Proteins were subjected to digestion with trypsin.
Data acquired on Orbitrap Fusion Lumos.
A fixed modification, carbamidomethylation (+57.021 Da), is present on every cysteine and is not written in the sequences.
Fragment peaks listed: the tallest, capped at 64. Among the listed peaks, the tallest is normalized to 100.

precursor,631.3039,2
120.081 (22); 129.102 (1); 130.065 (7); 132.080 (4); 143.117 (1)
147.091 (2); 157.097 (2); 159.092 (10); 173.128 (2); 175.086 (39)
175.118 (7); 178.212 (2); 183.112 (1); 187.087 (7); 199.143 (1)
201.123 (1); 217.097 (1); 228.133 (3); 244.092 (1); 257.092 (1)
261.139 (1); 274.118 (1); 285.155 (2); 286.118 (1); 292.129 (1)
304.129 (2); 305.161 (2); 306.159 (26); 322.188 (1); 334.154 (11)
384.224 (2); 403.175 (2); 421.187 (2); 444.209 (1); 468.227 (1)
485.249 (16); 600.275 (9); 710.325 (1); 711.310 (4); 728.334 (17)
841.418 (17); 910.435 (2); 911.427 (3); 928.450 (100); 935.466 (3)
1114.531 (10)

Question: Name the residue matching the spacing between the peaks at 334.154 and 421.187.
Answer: Gap: 87.033 | Match: serine (S) | Residue mass: 87.032

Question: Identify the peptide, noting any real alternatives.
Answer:
#1 FWSLQDYFR - very high

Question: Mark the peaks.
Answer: 928.45 = y7, 306.16 = a2, 120.08 = imm. F, 841.42 = y6, 728.33 = y5, 485.25 = y3, 334.15 = b2, 1114.53 = y8, 159.09 = imm. W, 600.28 = y4, 175.12 = y1, 711.31 = y5-NH3, 911.43 = y7-NH3, 421.19 = b3, 173.13 = int. SL-CO, 403.18 = b3-H2O, 910.44 = y7-H2O, 305.16 = y2-NH3, 444.21 = int. SLQD, 322.19 = y2, 468.23 = y3-NH3, 274.12 = int. WS, 710.33 = y5-H2O, 201.12 = int. SL, 244.09 = int. QD, 183.11 = int. SL-H2O, 292.13 = y4-NH3++